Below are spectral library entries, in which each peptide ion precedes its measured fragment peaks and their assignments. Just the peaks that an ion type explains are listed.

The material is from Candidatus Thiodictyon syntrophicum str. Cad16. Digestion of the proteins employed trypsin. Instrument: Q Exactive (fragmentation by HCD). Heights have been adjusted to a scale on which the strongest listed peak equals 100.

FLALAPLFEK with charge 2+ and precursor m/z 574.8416
120.081 (75%)(immonium F) 233.164 (100%)(a2) 261.159 (50%)(b2) 332.196 (11%)(b3) 423.223 (12%)(y3) 487.252 (8%)(internal PLFE) 633.360 (52%)(y5) 704.396 (16%)(y6)
888.518 (32%)(y8)
Est. probability: 99%

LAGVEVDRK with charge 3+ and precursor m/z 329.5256
129.102 (65%)(y1-H2O) 130.086 (8%)(y1-NH3) 147.113 (8%)(y1) 157.134 (41%)(a2) 185.128 (13%)(b2) 228.134 (5%)(internal AGV) 286.139 (3%)(internal GVE) 286.187 (4%)(y2-NH3)
303.214 (27%)(y2) 314.675 (20%)(y5-H2O^2) 323.678 (2%)(y5^2) 357.177 (4%)(internal AGVE) 371.204 (3%)(internal VDR) 373.214 (3%)(y6^2) 401.725 (16%)(y7^2) 418.242 (31%)(y3)
437.243 (4%)(y8^2) 499.300 (2%)(y4-H2O) 500.247 (14%)(internal EVDR) 517.309 (56%)(y4) 628.342 (19%)(y5-H2O) 646.352 (100%)(y5) 745.421 (3%)(y6) 802.441 (11%)(y7)
Est. probability: 99%

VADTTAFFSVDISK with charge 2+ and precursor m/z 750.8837
120.081 (16%)(immonium F) 129.102 (12%)(y1-H2O) 143.118 (36%)(a2) 171.112 (67%)(b2) 286.139 (13%)(b3) 316.150 (22%)(internal DIS) 462.255 (39%)(y4) 648.357 (22%)(y6)
795.424 (100%)(y7) 942.492 (84%)(y8) 1013.528 (95%)(y9) 1215.634 (24%)(y11)
Est. probability: 99%

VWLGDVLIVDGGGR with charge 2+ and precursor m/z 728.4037
159.091 (50%)(immonium W) 175.119 (5%)(y1) 213.159 (5%)(internal VL) 258.160 (50%)(a2) 286.139 (11%)(internal LGD) 286.154 (96%)(b2) 346.183 (69%)(y4) 357.191 (6%)(internal WLG)
385.209 (6%)(y8-NH3^2) 461.208 (7%)(y5) 560.278 (34%)(y6) 673.361 (41%)(y7) 786.446 (48%)(y8) 885.506 (18%)(y9) 1000.543 (12%)(y10) 1057.562 (88%)(y11)
1170.648 (100%)(y12)
Est. probability: 99%